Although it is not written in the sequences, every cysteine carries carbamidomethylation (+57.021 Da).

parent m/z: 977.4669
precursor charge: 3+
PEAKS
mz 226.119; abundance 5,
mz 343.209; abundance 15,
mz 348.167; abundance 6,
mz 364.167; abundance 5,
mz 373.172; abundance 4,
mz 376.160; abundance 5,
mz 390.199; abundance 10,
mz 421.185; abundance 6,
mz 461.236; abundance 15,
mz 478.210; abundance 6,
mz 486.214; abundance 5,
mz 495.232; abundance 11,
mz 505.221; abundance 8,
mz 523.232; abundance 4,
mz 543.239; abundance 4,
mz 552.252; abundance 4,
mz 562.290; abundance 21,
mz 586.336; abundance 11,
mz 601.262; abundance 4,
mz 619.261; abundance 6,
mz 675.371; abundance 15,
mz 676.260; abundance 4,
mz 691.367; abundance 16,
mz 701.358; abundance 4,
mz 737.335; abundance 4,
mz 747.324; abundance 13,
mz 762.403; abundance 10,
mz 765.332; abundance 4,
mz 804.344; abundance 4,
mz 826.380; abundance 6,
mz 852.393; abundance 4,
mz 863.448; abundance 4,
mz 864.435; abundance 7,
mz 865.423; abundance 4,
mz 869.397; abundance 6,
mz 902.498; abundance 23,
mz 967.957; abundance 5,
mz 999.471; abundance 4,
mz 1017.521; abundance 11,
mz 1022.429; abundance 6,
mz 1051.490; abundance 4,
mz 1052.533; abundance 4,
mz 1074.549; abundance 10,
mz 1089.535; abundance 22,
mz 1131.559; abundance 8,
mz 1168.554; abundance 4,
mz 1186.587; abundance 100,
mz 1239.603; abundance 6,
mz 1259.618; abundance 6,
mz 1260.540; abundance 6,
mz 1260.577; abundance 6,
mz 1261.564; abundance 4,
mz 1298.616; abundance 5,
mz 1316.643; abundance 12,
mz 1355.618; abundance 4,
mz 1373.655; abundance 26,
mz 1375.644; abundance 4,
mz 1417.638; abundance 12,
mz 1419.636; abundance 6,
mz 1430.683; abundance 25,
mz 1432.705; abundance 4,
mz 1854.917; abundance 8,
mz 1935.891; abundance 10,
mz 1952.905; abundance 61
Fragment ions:
y11+: 1186.587
y10+: 1089.535
y3+: 343.209
y6+: 586.336
y8+: 864.435
y12-NH3+: 1298.616
internal PPQYD: 601.262
y7+: 701.358
y16++: 865.423
Peptide call: LSLAQMEQQTASQAQQ(deam)PPQYDGSVPAR, probability 0.20 or LSLAQMEQQTASQAQ(deam)QPPQYDGSVPAR, probability 0.15 or LSLAQMEQQTASQ(deam)AQQPPQYDGSVPAR, probability 0.10 or LSLAQMEQQ(deam)TASQAQQPPQYDGSVPAR, probability 0.10
Precursor neutral mass: 2929.379 Da

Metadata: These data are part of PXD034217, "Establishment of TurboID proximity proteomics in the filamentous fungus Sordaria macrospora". Sampled organism(s): Sordaria macrospora. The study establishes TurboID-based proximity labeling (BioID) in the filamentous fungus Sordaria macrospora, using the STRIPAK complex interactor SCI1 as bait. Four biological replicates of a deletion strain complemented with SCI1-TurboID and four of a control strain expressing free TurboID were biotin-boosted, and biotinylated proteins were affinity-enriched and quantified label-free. Protease: trypsin. The mass spectrometer was Q Exactive HF. Fragments with a clear isotope pattern were recalculated as singly charged ions.